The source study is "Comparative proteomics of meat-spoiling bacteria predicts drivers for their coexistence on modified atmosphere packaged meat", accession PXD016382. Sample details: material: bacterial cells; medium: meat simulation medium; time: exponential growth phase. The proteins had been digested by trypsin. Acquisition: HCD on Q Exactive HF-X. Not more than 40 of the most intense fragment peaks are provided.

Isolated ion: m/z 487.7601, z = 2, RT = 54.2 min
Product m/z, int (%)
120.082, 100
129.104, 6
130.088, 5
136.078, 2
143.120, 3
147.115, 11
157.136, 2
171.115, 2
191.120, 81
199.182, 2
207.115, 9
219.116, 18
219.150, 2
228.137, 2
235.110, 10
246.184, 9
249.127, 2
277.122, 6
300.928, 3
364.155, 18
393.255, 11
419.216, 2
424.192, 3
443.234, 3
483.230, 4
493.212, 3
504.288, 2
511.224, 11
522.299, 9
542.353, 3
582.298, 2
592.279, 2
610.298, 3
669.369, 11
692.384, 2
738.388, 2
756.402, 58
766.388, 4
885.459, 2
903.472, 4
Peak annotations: 120.082 -> imm. F; 129.104 -> y1-H2O; 130.088 -> y1-NH3; 147.115 -> y1; 191.120 -> a2; 207.115 -> FS-CO internal; 219.116 -> b2; 235.110 -> FS internal; 246.184 -> y2; 249.127 -> FE-CO internal; 277.122 -> FE internal; 364.155 -> SFE internal; 393.255 -> y3; 424.192 -> FEF internal; 443.234 -> y7-H2O++; 504.288 -> y4-H2O; 511.224 -> FSFE internal; 522.299 -> y4; 669.369 -> y5; 738.388 -> y6-H2O; 756.402 -> y6; 885.459 -> y7-H2O; 903.472 -> y7
Match: AFSFEFVK
Confidence: very strong
Molecular formula: C49H67N9O12
Theoretical neutral mass: 973.4909 Da
Intensity explained: 90%
Bond coverage: 7 of 7
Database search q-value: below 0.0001
Neutral mass: 973.506 Da